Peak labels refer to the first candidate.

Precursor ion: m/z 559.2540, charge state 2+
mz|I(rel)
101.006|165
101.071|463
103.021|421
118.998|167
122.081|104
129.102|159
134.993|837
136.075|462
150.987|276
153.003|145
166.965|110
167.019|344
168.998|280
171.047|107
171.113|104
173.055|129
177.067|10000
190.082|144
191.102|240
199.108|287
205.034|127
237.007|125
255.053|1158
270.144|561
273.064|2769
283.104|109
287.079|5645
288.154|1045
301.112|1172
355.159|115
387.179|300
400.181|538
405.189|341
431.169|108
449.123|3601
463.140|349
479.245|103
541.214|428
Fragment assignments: 191.10 y2, 288.15 y3, 173.06 b2, 301.11 b3, 400.18 b4, 270.14 y3-18, 283.10 b3-18, 101.07 immonium Q
Proposed sequence: DGQVVSDEPTA
Chance of being right: 90%
Modified residues: none
Chemical formula: C45H72N12O21
Bonds covered: 5 of 10
Protein match: ABC transporter, ATP-binding protein (VC_1568, Q9KRR8)
Location: 223-233
Taxon: Vibrio cholerae
Neutral mass: 1116.493 Da
Order not fixed by the main ion series: D1-G2, V5-E8, T10-A11

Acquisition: Sample: Vibrio cholerae O1 biovar El Tor str. N16961. Conditions of this sample: material: cell lysate immunoprecipitate; genotype: wild type with empty vector control; treatment: anti-FLAG pull-down; medium: LB; time: mid-log phase. The digesting enzyme was trypsin. The measurements used Q Exactive Plus as the mass spectrometer and HCD for fragmentation.